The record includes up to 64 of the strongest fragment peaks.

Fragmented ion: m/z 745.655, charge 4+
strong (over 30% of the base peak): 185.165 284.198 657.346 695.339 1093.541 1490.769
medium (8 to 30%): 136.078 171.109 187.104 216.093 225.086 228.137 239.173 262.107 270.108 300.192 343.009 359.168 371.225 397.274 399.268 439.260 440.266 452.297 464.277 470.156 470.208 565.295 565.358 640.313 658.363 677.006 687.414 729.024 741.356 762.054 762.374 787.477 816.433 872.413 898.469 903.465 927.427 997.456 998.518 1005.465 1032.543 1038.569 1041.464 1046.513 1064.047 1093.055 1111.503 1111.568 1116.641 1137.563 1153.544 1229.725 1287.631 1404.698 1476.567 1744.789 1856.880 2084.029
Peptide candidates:
* LGLLSVLVTGGLLGYHVYQDSHPADQVK - very likely, 90%
Formula: C136H215N35O40
Bonds covered: 9 of 27
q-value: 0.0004
Order taken from the database: L1-L3, S5-L7, G10-L12, G14-Y15, H16-H22, P23-K28
Peak identities: 284.198: b3, 657.346: y6, 695.339: y19+++, 228.137: internal-GGL, 397.274: b4, 1856.880: y16, 2084.029: y19, 136.078: Imm-Y, 300.192: internal-LSV, 729.024: y20+++, 762.054: y21+++, 762.374: y13++, 872.413: y15++, 1093.055: y20++

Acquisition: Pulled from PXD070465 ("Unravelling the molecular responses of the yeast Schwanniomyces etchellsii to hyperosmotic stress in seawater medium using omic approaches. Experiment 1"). Experimental condition: organism: Schwanniomyces etchellsii; strain: CECT 11406; material: yeast cells. enzyme=trypsin. The measurements were made on TripleTOF 6600+.